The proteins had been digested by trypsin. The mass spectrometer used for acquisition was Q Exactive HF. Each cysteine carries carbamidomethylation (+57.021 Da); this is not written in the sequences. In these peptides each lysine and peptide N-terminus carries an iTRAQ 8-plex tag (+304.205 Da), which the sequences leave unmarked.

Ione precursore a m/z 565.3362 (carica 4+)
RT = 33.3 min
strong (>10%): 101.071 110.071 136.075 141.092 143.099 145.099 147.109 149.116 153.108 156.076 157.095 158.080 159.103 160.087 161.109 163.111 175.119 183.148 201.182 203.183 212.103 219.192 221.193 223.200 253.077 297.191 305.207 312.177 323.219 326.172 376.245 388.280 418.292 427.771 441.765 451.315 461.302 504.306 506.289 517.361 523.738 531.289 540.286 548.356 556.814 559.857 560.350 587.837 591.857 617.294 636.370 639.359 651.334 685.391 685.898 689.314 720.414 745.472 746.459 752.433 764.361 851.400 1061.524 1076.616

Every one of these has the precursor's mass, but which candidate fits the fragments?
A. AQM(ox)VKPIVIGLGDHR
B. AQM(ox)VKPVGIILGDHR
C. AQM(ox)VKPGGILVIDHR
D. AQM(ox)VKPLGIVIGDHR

AQM(ox)VKPGGILVIDHR, option C. Looking at matched b and y ions, we get 8 for A, 7 for B, 10 for C and 7 for D.

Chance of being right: 99%
Peak annotations:
175.119  y1
312.177  y2
540.286  y4
639.359  y5
752.433  y6
1076.616  y10
376.245  b1
504.306  b2
651.334  b3
591.857  b5++
212.103  int PGG
101.071  Imm-Q
110.071  Imm-H